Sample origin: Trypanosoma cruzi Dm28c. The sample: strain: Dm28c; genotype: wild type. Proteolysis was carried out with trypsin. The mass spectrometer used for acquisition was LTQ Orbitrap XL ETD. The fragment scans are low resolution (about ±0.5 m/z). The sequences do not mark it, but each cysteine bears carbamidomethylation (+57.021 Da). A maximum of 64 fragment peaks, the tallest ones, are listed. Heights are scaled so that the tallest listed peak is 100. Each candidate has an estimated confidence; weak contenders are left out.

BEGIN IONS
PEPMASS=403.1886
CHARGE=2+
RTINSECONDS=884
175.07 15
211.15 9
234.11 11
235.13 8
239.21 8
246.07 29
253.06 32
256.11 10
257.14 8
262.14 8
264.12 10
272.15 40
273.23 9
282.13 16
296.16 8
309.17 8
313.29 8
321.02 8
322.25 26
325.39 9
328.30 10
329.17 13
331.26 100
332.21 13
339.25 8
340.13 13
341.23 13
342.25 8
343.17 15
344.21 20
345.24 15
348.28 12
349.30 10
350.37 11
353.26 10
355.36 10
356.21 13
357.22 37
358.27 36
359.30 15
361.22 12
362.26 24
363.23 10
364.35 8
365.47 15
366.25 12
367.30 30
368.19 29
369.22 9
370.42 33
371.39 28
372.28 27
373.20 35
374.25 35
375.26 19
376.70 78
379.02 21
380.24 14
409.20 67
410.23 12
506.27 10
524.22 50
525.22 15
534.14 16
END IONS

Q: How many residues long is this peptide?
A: It contains 7 residues.

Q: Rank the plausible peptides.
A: GSHDHPR
Estimated confidence: near certain
Also possible: none in contention

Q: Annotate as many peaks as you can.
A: 175.07 -> y1+, 272.15 -> y2+, 409.20 -> y3+, 524.22 -> y4+, 331.26 -> y5++, 282.13 -> b3+, 534.14 -> b5+, 264.12 -> b3-H2O+, 410.23 -> y3+ iso1, 525.22 -> y4+ iso1

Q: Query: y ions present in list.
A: y1, y2, y3, y4 and y5.

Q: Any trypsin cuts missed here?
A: No site was missed.